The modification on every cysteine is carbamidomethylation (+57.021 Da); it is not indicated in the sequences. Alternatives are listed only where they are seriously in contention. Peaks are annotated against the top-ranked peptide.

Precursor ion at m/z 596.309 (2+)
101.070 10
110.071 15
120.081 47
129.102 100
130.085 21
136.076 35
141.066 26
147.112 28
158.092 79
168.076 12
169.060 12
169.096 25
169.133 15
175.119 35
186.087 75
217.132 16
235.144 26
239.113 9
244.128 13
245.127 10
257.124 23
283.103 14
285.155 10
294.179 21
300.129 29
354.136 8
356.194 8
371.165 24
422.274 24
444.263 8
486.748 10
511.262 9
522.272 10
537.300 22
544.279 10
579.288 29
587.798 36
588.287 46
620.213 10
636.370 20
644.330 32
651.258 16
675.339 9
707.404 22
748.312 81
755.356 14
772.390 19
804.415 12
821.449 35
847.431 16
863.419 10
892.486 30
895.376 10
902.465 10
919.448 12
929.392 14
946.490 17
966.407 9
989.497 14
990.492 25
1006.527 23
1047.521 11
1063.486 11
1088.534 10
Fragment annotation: 147.112 [y1 +K] | 294.179 [y2 +F] | 422.274 [y3 +K] | 537.300 [y4 +D] | 636.370 [y5 +V] | 707.404 [y6 +A] | 821.449 [y7 +N] | 892.486 [y8 +A] | 1006.527 [y9 +N] | 186.087 [b2 +NA] | 300.129 [b3 +N] | 371.165 [b4 +A] | 129.102 [y1-H2O] | 130.085 [y1-NH3] | 804.415 [y7-NH3] | 989.497 [y9-NH3] | 168.076 [b2-H2O] | 169.060 [b2-NH3] | 283.103 [b3-NH3] | 354.136 [b4-NH3] | 158.092 [a2] | 587.798 [prec-NH3^2] | 244.128 [int. DK] | 257.124 [int. ANA] | 285.155 [int. NAV] | 356.194 [int. ANAV] | 120.081 [imm. F]
Leading candidate: NANANAVDKFK, very high
Mods: none
Formula: C51H82N16O17
Theoretical neutral mass: 1190.6044 Da
Bond coverage: 9 of 10
Observed mass: 1190.603 Da
Order not fixed by the main ion series: N1-A2

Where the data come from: Sample conditions: run type: standard. Peptides were fragmented with HCD. Sample: chemically synthesised peptides.